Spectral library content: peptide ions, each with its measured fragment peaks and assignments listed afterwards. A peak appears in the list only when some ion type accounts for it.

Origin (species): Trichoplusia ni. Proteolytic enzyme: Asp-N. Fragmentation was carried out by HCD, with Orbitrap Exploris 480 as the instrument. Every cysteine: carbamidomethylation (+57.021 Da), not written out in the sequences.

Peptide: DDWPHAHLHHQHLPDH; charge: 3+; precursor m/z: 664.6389
156.077 614 y1
159.092 999 imm. W
207.125 52 internal PH-CO
235.119 130 internal PH
251.151 74 internal HL
266.125 53 internal HQ
271.104 118 y2
350.146 104 y3-H2O
368.156 529 y3
442.214 64 y7^2
481.242 67 y4
516.270 50 internal LHHQ
525.929 139 y13^3
526.260 147 y13^3 isotope
618.300 75 y5
635.815 50 y10^2
636.316 64 y10^2 isotope
671.333 109 y11^2
693.361 56 internal PHAHLH
739.862 89 y12^2
779.386 63 y13-H2O^2
788.385 123 y13^2
788.887 139 y13^2 isotope
859.351 52 b7
883.422 65 y7
918.925 52 b15^2
1020.477 50 y8
1270.626 47 y10
Match probability: 99%